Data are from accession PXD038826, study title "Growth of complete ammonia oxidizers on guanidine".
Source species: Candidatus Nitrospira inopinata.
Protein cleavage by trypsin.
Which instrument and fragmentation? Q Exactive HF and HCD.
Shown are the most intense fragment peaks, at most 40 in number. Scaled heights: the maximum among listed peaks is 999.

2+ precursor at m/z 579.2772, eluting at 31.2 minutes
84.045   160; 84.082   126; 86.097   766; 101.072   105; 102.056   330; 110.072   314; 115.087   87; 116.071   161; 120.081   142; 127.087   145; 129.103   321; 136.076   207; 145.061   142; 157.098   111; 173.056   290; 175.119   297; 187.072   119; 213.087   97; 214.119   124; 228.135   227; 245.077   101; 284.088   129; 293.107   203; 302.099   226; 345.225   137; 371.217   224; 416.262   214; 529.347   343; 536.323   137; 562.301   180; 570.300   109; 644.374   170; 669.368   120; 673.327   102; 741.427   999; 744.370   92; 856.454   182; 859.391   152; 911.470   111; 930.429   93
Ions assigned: 741.427 y7; 86.097 Imm-L/I; 529.347 y5; 102.056 Imm-E; 175.119 y1; 173.056 b2; 302.099 b3; 371.217 y7^2+; 416.262 y4; 856.454 y8; 644.374 y6; 84.045 Imm-E-H2O; 145.061 a2; 345.225 y3; 284.088 b3-H2O; 187.072 internal-GE; 245.077 internal-ED; 213.087 internal-DP
Sequences that fit: {"DGEDPDLAGLR": "99%"}
PTMs: none; Chemical formula: C47H76N14O20; Calculated monoisotopic mass: 1156.5360 Da; Error: +3.3 ppm; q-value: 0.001; Protein's organism: Candidatus Nitrospira; Neutral mass: 1156.540 Da; Residues the ladder does not order: D1-G2, G9-L10